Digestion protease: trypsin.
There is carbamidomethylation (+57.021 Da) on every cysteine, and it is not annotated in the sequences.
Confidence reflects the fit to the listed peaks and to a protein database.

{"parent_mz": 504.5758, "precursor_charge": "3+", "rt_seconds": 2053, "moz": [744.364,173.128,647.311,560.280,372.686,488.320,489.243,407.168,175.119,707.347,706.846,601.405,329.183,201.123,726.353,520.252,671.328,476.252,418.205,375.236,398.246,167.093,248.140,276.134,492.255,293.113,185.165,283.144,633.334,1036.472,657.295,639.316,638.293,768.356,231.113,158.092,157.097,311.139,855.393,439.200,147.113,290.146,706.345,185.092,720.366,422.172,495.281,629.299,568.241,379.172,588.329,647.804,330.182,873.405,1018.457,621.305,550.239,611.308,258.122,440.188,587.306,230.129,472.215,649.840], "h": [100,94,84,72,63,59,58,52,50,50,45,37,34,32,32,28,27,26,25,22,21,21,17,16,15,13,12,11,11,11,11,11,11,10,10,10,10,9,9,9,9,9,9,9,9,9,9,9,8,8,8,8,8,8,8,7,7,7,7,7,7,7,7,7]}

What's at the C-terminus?
R (arginine).

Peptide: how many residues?
It contains 13 residues.

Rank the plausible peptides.
TVQFYEPSAAQDR, probability 99%

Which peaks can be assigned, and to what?
175.12  y_1 +R
290.15  y_2 +D
418.21  y_3 +Q
489.24  y_4 +A
560.28  y_5 +A
647.31  y_6 +S
744.36  y_7 +P
372.69  y_7^2
873.41  y_8 +E
1036.47  y_9 +Y
201.12  b_2 +TV
329.18  b_3 +Q
476.25  b_4 +F
639.32  b_5 +Y
768.36  b_6 +E
158.09  y_1-NH3
472.22  y_4-NH3
629.30  y_6-H2O
726.35  y_7-H2O
855.39  y_8-H2O
1018.46  y_9-H2O
621.31  b_5-H2O
173.13  a_2
157.10  int. PS-CO
185.09  int. PS
248.14  int. QF-CO
276.13  int. QF
283.14  int. FY-CO
293.11  int. YE
311.14  int. FY
439.20  int. QFY
568.24  int. QFYE

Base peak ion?
Peak at m/z 744.364, assigned y_7: the last 7 residues (PSAAQDR), charge 1+.

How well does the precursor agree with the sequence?
Against the calculated m/z of 504.5757, the error is +0.2 ppm.

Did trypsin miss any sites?
Zero.